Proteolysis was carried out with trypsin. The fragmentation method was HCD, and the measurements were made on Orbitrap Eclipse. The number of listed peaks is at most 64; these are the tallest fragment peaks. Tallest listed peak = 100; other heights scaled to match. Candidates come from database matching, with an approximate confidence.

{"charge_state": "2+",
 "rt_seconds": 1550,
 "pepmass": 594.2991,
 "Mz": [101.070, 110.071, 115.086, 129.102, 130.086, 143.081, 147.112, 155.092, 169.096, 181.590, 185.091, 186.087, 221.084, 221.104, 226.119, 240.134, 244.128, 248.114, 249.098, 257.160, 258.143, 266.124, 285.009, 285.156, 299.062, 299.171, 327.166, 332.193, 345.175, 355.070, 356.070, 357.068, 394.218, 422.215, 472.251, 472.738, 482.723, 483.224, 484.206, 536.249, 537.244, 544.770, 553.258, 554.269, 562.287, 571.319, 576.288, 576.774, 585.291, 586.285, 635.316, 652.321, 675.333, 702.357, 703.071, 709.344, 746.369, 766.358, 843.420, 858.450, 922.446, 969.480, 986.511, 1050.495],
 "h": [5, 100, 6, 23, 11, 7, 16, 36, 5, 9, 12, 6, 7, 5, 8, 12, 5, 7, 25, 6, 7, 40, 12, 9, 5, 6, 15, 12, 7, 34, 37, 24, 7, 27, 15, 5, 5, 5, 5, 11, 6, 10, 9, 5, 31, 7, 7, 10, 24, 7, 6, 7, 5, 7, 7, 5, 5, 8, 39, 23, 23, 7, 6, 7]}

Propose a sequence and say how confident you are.
1. AATTPAAEDAAAK 0.99

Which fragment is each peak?
115.086,a2+
129.102,y1-H2O+
130.086,y1-NH3+
143.081,b2+
147.112,y1+
226.119,b3-H2O+
240.134,int PAA
244.128,b3+
327.166,b4-H2O+
345.175,b4+
422.215,y9++
472.738,y10++
484.206,int PAAED
585.291,prec-H2O++
586.285,y6-H2O+
675.333,y7+
746.369,y8+
843.420,y9+

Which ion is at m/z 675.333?
The peak at m/z 675.333 belongs to y7+, i.e. the last 7 residues (AEDAAAK), charge 1+.

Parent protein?
Neuromodulin (GAP43, P17677), residues 178 to 190.

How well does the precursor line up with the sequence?
The theoretical m/z is 594.2988, which gives an error of +0.6 ppm.